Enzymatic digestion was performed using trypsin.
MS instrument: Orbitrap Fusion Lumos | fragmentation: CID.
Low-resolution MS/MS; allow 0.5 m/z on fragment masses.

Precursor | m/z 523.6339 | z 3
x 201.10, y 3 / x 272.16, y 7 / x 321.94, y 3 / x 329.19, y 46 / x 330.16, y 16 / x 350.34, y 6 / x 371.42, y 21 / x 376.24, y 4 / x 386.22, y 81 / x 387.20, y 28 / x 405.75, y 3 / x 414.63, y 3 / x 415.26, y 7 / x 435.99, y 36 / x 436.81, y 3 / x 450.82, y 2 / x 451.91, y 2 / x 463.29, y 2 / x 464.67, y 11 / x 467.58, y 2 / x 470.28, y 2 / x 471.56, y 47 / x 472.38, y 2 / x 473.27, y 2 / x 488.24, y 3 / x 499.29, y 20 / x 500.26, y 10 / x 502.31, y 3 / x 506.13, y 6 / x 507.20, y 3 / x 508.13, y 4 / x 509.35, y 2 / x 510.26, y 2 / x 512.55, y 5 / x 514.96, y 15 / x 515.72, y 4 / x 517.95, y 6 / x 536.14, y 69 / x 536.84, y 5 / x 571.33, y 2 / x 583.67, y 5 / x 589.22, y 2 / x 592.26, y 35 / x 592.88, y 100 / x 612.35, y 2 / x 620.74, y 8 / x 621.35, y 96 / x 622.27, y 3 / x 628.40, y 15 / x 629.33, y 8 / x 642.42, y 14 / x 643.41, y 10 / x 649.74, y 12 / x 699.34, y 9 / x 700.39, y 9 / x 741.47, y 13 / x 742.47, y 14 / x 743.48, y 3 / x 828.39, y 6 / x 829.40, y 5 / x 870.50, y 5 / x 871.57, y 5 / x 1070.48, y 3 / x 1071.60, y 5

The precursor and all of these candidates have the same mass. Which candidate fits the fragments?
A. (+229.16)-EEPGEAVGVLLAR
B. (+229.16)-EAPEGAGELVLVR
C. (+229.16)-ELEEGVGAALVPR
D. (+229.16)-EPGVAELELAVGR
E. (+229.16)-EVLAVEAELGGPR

Answer: E

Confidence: almost certain
Peaks accounted for: 272.16 y2, 329.19 y3, 350.34 y7²⁺, 371.42 b5²⁺, 386.22 y4, 387.20 y4 M+1, 405.75 y8-H2O²⁺, 414.63 y8²⁺, 435.99 b6²⁺, 464.67 y9²⁺, 471.56 b7²⁺, 499.29 y5, 536.14 b8²⁺, 571.33 b3, 592.26 b9²⁺, 628.40 y6, 629.33 y6 M+1, 642.42 b4, 649.74 b11²⁺, 699.34 y7, 741.47 b5, 828.39 y8, 870.50 b6, 1070.48 b8